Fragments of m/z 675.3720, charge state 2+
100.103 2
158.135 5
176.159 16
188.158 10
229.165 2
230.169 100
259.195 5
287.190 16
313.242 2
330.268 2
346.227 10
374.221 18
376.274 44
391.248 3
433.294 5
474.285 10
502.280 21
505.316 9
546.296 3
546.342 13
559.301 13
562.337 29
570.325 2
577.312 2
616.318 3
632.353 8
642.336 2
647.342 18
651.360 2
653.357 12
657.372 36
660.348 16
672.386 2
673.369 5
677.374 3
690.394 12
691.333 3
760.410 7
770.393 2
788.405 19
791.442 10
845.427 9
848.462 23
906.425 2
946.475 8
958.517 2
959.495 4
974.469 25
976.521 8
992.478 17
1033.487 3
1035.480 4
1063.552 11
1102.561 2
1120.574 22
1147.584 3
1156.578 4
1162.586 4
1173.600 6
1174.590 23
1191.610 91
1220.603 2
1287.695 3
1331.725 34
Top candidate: [TMT6plex]-GSQGTQGEK[TMT6plex]
Assignment confidence: 99%
Modified residues: a TMT 6/10/11-plex tag on the N-terminus and a TMT 6/10/11-plex tag on K9
Chemical formula: C50[13C]8H98N14[15N]2O20
Calculated mass: 1348.7352 Da
Precursor mass error: -4.3 ppm
Backbone bonds with an ion: 8 of 8
Residues whose order the peaks leave open: none
Ions assigned: 230.169 is cleaved tag, 259.195 is a(1), 287.190 is b(1), 346.227 is a(2), 374.221 is b(2), 376.274 is y(1), 474.285 is a(3), 502.280 is b(3), 505.316 is y(2), 559.301 is b(4), 562.337 is y(3), 632.353 is a(5), 642.336 is b(5)-H2O, 660.348 is b(5), 672.386 is y(4)-H2O, 673.369 is y(4)-NH3, 690.394 is y(4), 760.410 is a(6), 770.393 is b(6)-H2O, 788.405 is b(6), 791.442 is y(5), 845.427 is b(7), 848.462 is y(6), 946.475 is a(8), 958.517 is y(7)-H2O, 959.495 is y(7)-NH3, 974.469 is b(8), 976.521 is y(7), 1063.552 is y(8)

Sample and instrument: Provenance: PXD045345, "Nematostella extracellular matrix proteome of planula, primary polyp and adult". The biological material was derived from Nematostella vectensis. Experimental condition: material: decellularized mesoglea (extracellular matrix). Digestion protease: trypsin. Mass spectrometer used: Q Exactive.